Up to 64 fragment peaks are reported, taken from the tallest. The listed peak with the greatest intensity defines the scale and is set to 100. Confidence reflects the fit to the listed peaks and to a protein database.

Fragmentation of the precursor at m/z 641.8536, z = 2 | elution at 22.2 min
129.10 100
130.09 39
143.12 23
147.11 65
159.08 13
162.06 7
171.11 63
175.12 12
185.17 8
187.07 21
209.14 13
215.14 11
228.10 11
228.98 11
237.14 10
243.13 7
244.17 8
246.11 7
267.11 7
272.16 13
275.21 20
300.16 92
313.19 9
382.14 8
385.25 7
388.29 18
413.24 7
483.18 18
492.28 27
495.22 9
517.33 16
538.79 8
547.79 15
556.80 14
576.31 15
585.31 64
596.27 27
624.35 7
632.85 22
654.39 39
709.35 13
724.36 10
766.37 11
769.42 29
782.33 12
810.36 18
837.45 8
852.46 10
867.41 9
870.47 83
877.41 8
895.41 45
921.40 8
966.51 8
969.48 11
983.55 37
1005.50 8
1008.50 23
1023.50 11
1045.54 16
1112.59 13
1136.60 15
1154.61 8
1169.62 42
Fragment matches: y(1) 147.11, y(2) 275.21, y(3) 388.29, y(4) 517.33, y(5) 654.39, y(6) 769.42, y(7) 870.47, y(8) 983.55, y(8)^2+ 492.28, y(9) 1112.59, y(9)^2+ 556.80, y(10) 1169.62, y(10)^2+ 585.31, b(2) 171.11, b(3) 300.16, b(4) 413.24, b(7) 766.37, b(8) 895.41, b(9) 1008.50, b(10) 1136.60, y(1)-H2O 129.10, y(1)-NH3 130.09, y(7)-H2O 852.46, y(9)-H2O^2+ 547.79, y(10)-H2O^2+ 576.31, b(8)-H2O 877.41, a(2) 143.12, a(3) 272.16, a(4) 385.25, prec-H2O^2+ 632.85, internal GE-CO 159.08, internal GE 187.07, internal LT 215.14, internal EL 243.13, internal HE 267.11, internal DHE 382.14, internal TDHE 483.18
Candidate peptides:
  LGELTDHELKK - 0.99
Mods: none; Theoretical neutral mass: 1281.6929 Da; Bond coverage: 10 of 10; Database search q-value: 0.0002; Neutral mass: 1281.693 Da; Stretches of unproven order: none

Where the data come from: Peptides were produced with trypsin as the protease. Spectra from Orbitrap Exploris 480, fragmentation method HCD.